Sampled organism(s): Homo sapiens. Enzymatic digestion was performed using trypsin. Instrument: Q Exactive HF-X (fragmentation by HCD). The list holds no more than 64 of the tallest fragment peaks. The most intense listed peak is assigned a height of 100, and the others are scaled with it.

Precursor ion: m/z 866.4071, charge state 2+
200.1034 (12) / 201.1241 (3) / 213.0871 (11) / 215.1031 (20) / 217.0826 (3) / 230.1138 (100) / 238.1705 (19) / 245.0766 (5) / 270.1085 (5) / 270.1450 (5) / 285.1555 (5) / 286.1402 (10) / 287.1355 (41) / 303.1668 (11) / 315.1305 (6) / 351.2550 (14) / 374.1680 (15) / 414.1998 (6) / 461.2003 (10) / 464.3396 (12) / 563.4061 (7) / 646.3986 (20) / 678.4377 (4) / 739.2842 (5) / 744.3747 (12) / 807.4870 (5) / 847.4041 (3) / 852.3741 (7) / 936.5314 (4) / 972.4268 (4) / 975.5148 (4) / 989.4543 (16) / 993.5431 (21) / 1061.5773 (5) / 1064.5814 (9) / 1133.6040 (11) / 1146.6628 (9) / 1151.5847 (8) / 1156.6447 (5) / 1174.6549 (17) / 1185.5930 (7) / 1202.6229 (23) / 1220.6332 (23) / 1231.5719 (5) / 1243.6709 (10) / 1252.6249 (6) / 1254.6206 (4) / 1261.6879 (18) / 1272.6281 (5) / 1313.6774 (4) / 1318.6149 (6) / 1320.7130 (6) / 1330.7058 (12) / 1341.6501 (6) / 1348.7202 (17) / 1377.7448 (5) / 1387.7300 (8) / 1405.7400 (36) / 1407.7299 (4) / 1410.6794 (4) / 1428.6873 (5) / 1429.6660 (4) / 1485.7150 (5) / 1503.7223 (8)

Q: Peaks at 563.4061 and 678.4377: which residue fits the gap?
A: Measured gap 115.0316 versus residue mass 115.0269: a match to aspartate (D).

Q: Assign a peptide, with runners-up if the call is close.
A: VDAQSS(ph)AGEEDVLLSK(+4)
Conf.: 95%

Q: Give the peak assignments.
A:
238.1705: y2
351.2550: y3
464.3396: y4
563.4061: y5
678.4377: y6
993.5431: y9
1064.5814: y10
1231.5719: y11
1318.6149: y12
215.1031: b2
286.1402: b3
414.1998: b4
1133.6040: y11-H3PO4
1220.6332: y12-H3PO4
287.1355: int. AQS
315.1305: int. DAQ